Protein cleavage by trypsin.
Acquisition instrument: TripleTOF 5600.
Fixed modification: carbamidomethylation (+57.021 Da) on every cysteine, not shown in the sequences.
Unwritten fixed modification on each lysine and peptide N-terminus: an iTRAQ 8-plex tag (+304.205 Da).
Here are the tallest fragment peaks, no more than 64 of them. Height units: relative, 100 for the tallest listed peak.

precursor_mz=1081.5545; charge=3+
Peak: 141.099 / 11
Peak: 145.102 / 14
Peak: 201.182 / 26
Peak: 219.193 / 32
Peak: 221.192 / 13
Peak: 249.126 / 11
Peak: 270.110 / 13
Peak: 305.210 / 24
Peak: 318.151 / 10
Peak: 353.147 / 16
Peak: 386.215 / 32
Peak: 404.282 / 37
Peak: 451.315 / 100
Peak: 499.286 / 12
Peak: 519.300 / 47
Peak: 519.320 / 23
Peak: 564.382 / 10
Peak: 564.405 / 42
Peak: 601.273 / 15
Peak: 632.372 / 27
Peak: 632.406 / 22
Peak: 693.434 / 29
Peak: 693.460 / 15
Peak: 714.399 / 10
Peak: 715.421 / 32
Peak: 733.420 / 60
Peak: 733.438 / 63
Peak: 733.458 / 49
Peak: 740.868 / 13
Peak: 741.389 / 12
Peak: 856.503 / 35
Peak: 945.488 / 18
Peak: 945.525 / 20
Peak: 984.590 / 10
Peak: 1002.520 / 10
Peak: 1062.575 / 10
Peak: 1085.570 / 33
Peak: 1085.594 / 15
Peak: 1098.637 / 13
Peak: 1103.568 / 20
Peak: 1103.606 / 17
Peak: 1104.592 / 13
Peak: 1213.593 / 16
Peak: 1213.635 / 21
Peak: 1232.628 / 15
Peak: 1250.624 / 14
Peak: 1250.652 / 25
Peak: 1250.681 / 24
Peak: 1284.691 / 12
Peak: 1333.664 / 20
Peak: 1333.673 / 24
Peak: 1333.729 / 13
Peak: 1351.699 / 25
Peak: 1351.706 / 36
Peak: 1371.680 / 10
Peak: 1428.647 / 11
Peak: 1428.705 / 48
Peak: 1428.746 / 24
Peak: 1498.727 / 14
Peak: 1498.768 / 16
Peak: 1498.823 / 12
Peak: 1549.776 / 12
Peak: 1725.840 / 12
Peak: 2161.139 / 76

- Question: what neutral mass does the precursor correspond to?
  Applying (m/z − 1.00728) × 3 yields 3241.642 Da.

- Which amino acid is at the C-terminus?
  K, that is, lysine.

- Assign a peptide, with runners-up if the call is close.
  VDLTPDGTFTFSASAGSADNQYELK (0.99)

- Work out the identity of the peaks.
  451.315: y1; 733.438: b4; 519.300: b2; 564.405: y2; 404.282: b1; 1351.706: b10; 856.503: y4; 1085.570: b8-H2O; 715.421: b4-H2O; 693.434: y3; 1250.652: b9; 1333.673: b10-H2O; 1428.746: y10; 305.210: intact tag; 1213.635: y7; 945.525: b6; 1103.606: b8; 1498.768: b11; 1232.628: b9-H2O; 270.110: PDG internal; 1725.840: b14-H2O; 1284.691: y8; 741.389: y11-H2O 2+; 1371.680: y9